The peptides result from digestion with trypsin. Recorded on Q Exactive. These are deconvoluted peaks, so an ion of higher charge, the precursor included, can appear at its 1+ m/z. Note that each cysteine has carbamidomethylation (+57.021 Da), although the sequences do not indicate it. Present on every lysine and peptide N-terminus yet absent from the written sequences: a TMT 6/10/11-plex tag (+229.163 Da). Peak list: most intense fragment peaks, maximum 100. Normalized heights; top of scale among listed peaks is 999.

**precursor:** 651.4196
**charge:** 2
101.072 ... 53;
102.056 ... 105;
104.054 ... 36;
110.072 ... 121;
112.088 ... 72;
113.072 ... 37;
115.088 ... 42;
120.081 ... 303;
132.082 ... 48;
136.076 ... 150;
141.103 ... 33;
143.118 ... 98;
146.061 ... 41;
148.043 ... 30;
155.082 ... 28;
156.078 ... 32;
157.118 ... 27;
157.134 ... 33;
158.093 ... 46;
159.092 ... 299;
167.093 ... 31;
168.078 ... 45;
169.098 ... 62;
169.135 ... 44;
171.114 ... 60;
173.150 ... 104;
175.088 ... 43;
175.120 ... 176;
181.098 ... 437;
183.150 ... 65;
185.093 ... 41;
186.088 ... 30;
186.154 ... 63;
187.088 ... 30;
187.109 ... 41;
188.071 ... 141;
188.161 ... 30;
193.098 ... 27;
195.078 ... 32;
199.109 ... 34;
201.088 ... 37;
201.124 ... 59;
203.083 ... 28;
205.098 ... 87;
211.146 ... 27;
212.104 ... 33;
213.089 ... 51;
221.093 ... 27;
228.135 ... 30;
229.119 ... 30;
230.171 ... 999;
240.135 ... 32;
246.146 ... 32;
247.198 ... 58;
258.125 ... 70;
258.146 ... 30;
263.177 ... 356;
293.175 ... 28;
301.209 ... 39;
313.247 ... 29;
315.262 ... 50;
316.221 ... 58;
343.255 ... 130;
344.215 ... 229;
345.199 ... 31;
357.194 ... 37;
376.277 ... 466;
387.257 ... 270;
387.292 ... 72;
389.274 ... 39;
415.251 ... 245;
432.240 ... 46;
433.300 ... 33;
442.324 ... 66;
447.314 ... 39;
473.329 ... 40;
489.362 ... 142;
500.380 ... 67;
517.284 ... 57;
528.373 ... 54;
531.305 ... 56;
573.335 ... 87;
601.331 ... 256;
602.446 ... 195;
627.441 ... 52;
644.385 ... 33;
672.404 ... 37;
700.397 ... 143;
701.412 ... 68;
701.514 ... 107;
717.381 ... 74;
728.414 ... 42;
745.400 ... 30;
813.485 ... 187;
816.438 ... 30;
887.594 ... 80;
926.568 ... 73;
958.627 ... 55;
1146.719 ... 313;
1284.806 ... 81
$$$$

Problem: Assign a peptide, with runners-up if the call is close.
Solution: NAWVLLK (confidence 99%)

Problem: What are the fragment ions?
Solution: imm W at 159.092; whole tag at 230.171; a1+ at 316.221; b1+ at 344.215; int. AWV at 357.194; y1+ at 376.277; a2+ at 387.257; b2+ at 415.251; y2+ at 489.362; a3+ at 573.335; b3+ at 601.331; y3+ at 602.446; a4+ at 672.404; b4+ at 700.397; y4+ at 701.514; b5+ at 813.485; y5+ at 887.594; b6+ at 926.568; y6+ at 958.627

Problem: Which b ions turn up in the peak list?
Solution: b1, b2, b3, b4, b5 and b6.

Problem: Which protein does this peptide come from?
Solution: O-succinylhomoserine sulfhydrylase (metB, Q0K8I3), residues 251 to 257.

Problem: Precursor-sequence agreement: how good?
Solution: Calc. m/z 651.4209, error -2.0 ppm.